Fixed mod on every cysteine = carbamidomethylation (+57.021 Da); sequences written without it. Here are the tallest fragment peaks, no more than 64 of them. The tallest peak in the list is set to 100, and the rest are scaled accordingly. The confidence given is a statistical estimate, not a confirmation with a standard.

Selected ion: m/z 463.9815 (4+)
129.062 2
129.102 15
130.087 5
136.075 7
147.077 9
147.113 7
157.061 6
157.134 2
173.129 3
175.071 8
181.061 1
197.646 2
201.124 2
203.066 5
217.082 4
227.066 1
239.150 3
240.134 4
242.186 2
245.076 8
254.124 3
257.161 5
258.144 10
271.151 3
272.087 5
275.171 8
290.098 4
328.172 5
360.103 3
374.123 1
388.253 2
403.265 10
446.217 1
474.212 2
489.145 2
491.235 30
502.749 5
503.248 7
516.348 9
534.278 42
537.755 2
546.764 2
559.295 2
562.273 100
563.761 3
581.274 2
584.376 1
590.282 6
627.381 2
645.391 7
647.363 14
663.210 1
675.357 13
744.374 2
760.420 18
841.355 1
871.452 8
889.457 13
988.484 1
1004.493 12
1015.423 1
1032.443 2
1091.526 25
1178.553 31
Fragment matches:
m/z 147.113: y1
m/z 275.171: y2
m/z 403.265: y3
m/z 516.348: y4
m/z 645.391: y5
m/z 760.420: y6
m/z 889.457: y7
m/z 1004.493: y8
m/z 502.749: y8++
m/z 1091.526: y9
m/z 1178.553: y10
m/z 271.151: b2
m/z 328.172: b3
m/z 491.235: b4
m/z 562.273: b5
m/z 675.357: b6
m/z 129.102: y1-H2O
m/z 130.087: y1-NH3
m/z 257.161: y2-H2O
m/z 258.144: y2-NH3
m/z 627.381: y5-H2O
m/z 871.452: y7-H2O
m/z 537.755: y9-NH3++
m/z 254.124: b2-NH3
m/z 474.212: b4-NH3
m/z 744.374: b7-H2O
m/z 534.278: a5
m/z 647.363: a6
m/z 147.077: int. SS-CO
m/z 157.061: int. SS-H2O
m/z 173.129: int. LS-CO
m/z 175.071: int. SS
m/z 201.124: int. LS
m/z 203.066: int. SD
m/z 217.082: int. DE-CO
m/z 227.066: int. DE-H2O
m/z 242.186: int. LK
m/z 245.076: int. DE
m/z 272.087: int. SSD-H2O
m/z 290.098: int. SSD
m/z 360.103: int. DED
m/z 489.145: int. DEDE
m/z 136.075: imm(Y)
ID: NRGYALSSDEDELKQK
ID confidence: secure, 99%
PTMs: none
Chemical formula: C77H125N23O30
Monoisotopic mass: 1851.8963 Da
Explained intensity: 91%
Species: Sordaria macrospora
Residues the ladder does not order: N1-R2

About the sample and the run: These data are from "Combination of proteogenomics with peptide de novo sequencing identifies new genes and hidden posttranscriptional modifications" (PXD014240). The sample derives from Sordaria macrospora. Conditions of this sample: strain: R19027 (wild type); genotype: wild type; genome: PRJNA391581; material: mycelium; time: 7 days; medium: BMM liquid medium; method: trypsin digestion, pH 8. Peptides were generated by digestion with trypsin.